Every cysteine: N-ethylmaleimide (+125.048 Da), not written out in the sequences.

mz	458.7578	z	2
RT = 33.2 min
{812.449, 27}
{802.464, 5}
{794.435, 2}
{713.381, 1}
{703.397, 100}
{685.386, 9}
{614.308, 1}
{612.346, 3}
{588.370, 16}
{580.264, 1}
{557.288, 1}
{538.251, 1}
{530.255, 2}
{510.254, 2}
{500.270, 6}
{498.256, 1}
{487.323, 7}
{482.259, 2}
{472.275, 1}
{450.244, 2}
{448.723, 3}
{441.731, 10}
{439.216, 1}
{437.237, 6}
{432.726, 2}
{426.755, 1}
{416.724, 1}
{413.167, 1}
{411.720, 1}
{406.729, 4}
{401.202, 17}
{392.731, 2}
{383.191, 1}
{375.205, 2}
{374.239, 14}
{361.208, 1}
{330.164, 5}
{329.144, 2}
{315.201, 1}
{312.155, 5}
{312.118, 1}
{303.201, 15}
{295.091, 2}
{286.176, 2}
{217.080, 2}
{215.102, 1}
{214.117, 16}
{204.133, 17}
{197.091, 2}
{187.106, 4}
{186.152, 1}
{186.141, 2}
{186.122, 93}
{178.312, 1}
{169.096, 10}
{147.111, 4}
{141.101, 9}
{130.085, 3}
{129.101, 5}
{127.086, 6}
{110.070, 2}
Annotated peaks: 147.111 -> y1, 204.133 -> y2, 303.201 -> y3, 374.239 -> y4, 487.323 -> y5, 588.370 -> y6, 703.397 -> y7, 802.464 -> y8, 214.117 -> b2, 329.144 -> b3, 614.308 -> b6, 713.381 -> b7, 129.101 -> y1-H2O, 130.085 -> y1-NH3, 187.106 -> y2-NH3, 286.176 -> y3-NH3, 685.386 -> y7-H2O, 392.731 -> y8-H2O 2+, 197.091 -> b2-NH3, 312.118 -> b3-NH3, 413.167 -> b4-NH3, 186.122 -> a2, 450.244 -> precursor-NH3 2+, 215.102 -> internal VD, 217.080 -> internal DT, 312.155 -> internal DTL-H2O, 330.164 -> internal DTL, 401.202 -> internal DTLA
Proposed sequence: NVDTLAVGK
Assignment confidence: secure
Modifications: none
Precursor error: -1.6 ppm
Share of listed intensity explained: 75%
Bond coverage: 8 of 8
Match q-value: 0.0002
Observed mass: 915.501 Da
Residues whose order the peaks leave open: none

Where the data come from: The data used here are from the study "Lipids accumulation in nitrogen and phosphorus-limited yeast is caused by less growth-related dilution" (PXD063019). Organisms in this study: Yarrowia lipolytica and Rhodotorula toruloides. Conditions of this sample: strain: IFO0880; material: cells; method: label-free data-dependent acquisition, Orbitrap Fusion Lumos. The peptides result from digestion with trypsin. Fragmentation technique: HCD.